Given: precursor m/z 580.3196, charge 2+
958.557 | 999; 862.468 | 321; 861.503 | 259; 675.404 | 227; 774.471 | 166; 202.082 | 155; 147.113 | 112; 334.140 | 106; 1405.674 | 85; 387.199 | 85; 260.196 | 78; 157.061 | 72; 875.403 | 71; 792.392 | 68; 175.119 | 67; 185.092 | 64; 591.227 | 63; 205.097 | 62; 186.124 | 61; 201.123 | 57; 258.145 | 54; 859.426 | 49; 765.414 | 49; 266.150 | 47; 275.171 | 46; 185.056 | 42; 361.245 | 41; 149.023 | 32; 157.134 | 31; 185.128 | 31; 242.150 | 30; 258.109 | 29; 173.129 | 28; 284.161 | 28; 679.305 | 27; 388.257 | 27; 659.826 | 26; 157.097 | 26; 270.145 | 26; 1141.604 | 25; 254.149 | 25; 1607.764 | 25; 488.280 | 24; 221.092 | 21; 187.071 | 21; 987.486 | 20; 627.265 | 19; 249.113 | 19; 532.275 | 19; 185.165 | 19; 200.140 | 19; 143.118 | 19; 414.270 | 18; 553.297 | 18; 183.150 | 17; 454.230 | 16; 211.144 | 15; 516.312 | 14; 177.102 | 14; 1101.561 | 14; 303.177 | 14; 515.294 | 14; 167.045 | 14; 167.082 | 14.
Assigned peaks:
147.113  y1
275.171  y2
388.257  y3
675.404  y6
774.471  y7
861.503  y8
958.557  y9
202.082  b2
258.145  y2-NH3
185.056  b2-NH3
157.097  PS-CO internal
167.082  PS-H2O internal
173.129  SL-CO internal
185.092  PS internal
201.123  SL internal
242.150  LQ internal
266.150  PSV-H2O internal
284.161  PSV internal
Call: SNPSVSSLLQK
ID confidence: confident
PTMs: none | Precursor error: +0.2 ppm | Matched intensity: 55% | Organism: Mus musculus | Order taken from the database: S1-N2, S6-L8

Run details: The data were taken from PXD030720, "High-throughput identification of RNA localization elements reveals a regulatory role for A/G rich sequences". The sample was taken from Mus musculus. Conditions of this sample: material: RNA pull-down eluate from differentiated neuronal cell lysate; extract: desthiobiotinylated RNA affinity purification. Proteins were digested with trypsin. Acquired on Q Exactive HF. Where isotope peaks gave a fragment's charge, it was converted to its singly charged m/z.